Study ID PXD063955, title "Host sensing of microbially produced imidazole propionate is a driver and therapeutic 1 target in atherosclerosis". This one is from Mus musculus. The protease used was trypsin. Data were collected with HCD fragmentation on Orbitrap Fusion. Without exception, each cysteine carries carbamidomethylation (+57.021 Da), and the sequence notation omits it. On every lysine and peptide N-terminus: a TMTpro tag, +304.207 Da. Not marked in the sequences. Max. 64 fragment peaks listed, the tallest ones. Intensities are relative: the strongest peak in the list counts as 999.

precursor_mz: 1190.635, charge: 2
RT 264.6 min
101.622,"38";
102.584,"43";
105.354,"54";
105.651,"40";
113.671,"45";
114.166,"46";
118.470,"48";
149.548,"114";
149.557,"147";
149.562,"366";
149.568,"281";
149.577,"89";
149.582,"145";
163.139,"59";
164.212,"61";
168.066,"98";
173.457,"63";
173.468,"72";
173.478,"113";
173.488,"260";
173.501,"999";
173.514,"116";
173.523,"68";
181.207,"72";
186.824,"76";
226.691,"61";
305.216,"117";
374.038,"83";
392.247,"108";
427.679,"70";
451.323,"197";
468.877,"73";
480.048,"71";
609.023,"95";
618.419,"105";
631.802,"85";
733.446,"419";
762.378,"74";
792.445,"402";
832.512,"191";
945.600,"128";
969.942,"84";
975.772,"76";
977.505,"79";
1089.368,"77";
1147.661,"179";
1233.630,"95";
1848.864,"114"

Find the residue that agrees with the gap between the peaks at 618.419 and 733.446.
With a residue mass of 115.027, aspartate (D) matches the gap of 115.027.

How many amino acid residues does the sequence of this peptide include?
Peptide length = 17 residues.

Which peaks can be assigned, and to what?
305.216 tag ion | 392.247 b1+ | 451.323 y1+ | 618.419 b3+ | 733.446 b4+ | 792.445 y4+ | 832.512 b5+ | 945.600 b6+ | 1147.661 b8+ | 1233.630 y9+

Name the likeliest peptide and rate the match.
1. SLLDVISDPDAGTPEDK (90%)

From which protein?
Sec1 family domain-containing protein 1 (Scfd1, Q8BRF7), residues 434 to 450.

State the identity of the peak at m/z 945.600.
The identity of the m/z 945.600 peak is b6+: the first 6 residues (SLLDVI), charge 1+.

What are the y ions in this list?
y1, y4 and y9.